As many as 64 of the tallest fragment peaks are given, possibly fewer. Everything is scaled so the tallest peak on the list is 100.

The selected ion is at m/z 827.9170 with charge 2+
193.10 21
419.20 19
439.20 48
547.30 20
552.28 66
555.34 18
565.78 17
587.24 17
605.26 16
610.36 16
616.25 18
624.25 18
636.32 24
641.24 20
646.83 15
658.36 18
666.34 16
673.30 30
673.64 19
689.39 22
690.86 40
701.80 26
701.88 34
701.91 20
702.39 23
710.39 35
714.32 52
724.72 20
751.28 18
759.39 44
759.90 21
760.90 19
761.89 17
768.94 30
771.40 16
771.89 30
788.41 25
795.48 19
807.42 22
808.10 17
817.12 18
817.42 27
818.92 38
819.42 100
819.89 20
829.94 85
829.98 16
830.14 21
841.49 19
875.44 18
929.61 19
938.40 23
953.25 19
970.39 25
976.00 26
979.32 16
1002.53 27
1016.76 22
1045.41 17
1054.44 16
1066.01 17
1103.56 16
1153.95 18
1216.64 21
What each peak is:
m/z 439.20: b3
m/z 547.30: y6
m/z 552.28: b4
m/z 701.88: y13(2+)
m/z 710.39: b6
m/z 759.39: y14(2+)
m/z 817.42: y8
m/z 818.92: precursor-H2O(2+)
m/z 1002.53: y10
m/z 1103.56: y11
m/z 1216.64: y12
Sequence: HDWITGKNRPSSGSL
How sure: 99%
Modified residues: none
Theoretical neutral mass: 1653.8223 Da
Error: -1.7 ppm
Share of listed intensity explained: 23%
Protein match: Dihydropteridine reductase (QDPR, P09417)
Taxon: Homo sapiens
Residues the ladder does not order: N8-R9, P10-L15

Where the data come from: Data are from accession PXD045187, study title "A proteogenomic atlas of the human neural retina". Biological source: Homo sapiens. The protease used was chymotrypsin. MS/MS acquired on timsTOF Pro 2. Low-resolution MS/MS; allow 0.5 m/z on fragment masses.